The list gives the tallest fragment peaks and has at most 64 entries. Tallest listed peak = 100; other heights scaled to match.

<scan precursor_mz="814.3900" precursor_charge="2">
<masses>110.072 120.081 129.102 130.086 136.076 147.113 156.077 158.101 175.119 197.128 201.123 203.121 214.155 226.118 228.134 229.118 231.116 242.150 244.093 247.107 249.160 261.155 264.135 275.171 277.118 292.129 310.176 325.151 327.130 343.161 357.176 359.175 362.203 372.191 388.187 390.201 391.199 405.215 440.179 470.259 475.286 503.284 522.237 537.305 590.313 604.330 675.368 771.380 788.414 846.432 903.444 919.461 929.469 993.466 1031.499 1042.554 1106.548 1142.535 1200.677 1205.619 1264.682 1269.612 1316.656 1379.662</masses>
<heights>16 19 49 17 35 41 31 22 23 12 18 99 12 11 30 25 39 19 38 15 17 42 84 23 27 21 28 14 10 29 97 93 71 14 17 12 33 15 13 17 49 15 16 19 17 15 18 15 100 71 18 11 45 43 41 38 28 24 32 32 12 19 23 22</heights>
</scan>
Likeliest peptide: MVQYLM[Oxidation]GNAEISGAK - 90%
Modifications: oxidation on M6; Chemical formula: C69H114N18O23S2; Theoretical neutral mass: 1626.7746 Da; Precursor error: -5.6 ppm; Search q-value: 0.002; Taxon: Spodoptera frugiperda; Residues whose order the peaks leave open: M1-V2, G7-N8, G13-A14
Peak labels: 129.102 [y1-H2O]; 130.086 [y1-NH3]; 136.076 [imm(Y)]; 147.113 [y1]; 201.123 [y2-NH3]; 203.121 [a2]; 231.116 [b2]; 275.171 [y3]; 359.175 [b3]; 362.203 [y4]; 391.199 [internal-VQY]; 405.215 [internal-QYL]; 475.286 [y5]; 522.237 [b4]; 604.330 [y6]; 675.368 [y7]; 846.432 [y9]; 929.469 [y10-CH4SO]; 993.466 [y10]; 1042.554 [y11-CH4SO]; 1106.548 [y11]; 1205.619 [y12-CH4SO]; 1269.612 [y12]; 1379.662 [y13-H2O]

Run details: Species in the dataset: Spodoptera frugiperda and Trichoplusia ni. The sample: strain: Sf21; material: cells; extract: tryptic peptides, high pH reversed-phase prefractionated; method: MaxQuant Andromeda peak list, HCD FTMS. Proteins were proteolysed with trypsin. Fragment m/z values are singly charged equivalents where a charge could be assigned, and as recorded otherwise.